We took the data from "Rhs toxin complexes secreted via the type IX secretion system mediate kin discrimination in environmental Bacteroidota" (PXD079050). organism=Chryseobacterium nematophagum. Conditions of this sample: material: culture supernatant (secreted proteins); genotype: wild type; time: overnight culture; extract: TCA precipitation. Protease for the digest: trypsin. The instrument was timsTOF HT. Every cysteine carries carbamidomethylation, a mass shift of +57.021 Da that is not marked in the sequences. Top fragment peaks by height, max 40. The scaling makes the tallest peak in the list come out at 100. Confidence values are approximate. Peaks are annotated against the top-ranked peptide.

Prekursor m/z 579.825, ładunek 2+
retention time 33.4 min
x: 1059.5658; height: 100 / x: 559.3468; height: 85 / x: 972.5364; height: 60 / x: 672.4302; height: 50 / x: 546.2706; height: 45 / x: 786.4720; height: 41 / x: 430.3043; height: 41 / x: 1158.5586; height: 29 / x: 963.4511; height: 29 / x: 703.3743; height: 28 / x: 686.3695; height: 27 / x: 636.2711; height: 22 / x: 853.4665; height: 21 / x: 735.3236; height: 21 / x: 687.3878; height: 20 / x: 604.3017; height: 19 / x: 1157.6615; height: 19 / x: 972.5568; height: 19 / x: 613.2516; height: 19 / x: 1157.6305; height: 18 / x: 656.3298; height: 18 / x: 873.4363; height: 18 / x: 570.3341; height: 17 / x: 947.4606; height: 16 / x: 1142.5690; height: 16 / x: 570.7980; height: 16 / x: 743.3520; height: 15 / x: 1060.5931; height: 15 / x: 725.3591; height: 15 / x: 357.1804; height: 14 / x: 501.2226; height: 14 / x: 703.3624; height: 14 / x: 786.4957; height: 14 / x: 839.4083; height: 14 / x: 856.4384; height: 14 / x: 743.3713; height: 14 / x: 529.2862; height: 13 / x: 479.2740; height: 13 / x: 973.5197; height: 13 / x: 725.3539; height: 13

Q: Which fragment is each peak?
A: y4 = 430.3043; y5 = 559.3468; y6 = 672.4302; y7 = 786.4720; y9 = 972.5364; y10 = 1059.5658

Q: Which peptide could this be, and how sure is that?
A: VSGENIELIGK (high, 99%)

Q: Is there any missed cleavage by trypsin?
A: Zero.